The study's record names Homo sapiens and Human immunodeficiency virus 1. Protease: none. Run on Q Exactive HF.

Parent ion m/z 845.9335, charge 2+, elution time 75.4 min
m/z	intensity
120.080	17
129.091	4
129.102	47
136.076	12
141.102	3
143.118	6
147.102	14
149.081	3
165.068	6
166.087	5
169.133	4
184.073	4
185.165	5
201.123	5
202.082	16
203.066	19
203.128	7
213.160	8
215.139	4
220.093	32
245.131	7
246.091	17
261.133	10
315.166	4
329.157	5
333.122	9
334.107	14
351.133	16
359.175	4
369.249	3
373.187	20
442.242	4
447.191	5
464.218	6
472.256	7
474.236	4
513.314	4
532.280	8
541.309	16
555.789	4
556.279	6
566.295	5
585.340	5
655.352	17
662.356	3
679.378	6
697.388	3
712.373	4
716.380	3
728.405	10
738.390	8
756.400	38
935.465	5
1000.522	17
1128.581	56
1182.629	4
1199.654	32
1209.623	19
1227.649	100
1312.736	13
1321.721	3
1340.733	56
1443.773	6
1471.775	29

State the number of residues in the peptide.
The peptide is 15 residues long.

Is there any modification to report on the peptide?
The answer is no.

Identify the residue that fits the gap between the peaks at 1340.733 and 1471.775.
A residue mass of 131.040, that of methionine (M), matches the observed gap of 131.042.

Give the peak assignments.
| m/z | ion |
|---|---|
| 220.093 | y(2) +NS |
| 351.133 | y(3) +M |
| 464.218 | y(4) +L |
| 935.465 | y(8) |
| 329.157 | b(3) +GDR |
| 442.242 | b(4) +I |
| 541.309 | b(5) +V |
| 655.352 | b(6) +N |
| 756.400 | b(7) +T |
| 1000.522 | b(9) +PF |
| 1128.581 | b(10) +Q |
| 1227.649 | b(11) +V |
| 1340.733 | b(12) +L |
| 1471.775 | b(13) +M |
| 202.082 | y(2)-H2O |
| 203.066 | y(2)-NH3 |
| 333.122 | y(3)-H2O |
| 334.107 | y(3)-NH3 |
| 447.191 | y(4)-NH3 |
| 738.390 | b(7)-H2O |
| 555.789 | b(10)-H2O++ |
| 556.279 | b(10)-NH3++ |
| 662.356 | b(12)-NH3++ |
| 513.314 | a(5) |
| 728.405 | a(7) |
| 1199.654 | a(11) |
| 1312.736 | a(12) |
| 1443.773 | a(13) |
| 185.165 | internal IV-CO |
| 213.160 | internal IV |
| 245.131 | internal LM |
| 246.091 | internal MN |
| 315.166 | internal VNT |
| 359.175 | internal LMN |
| 373.187 | internal PFQ |
| 472.256 | internal PFQV |
| 474.236 | internal TPFQ |
| 585.340 | internal PFQVL |
| 716.380 | internal PFQVLM |
| 120.080 | Imm-F |

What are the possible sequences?
GDRIVNTPFQVLMNS
Match confidence: high, 99%

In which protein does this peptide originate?
Transmembrane 9 superfamily member 4 (TM9SF4, Q92544, Homo sapiens), residues 82 to 96.

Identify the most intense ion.
The peak at m/z 1227.649 is the ion b(11), which here means the first 11 residues (GDRIVNTPFQV), charge 1+.

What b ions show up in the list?
b3, b4, b5, b6, b7, b9, b10, b11, b12 and b13.

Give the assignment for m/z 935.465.
m/z 935.465 is due to y(8), that is, the last 8 residues (PFQVLMNS), charge 1+.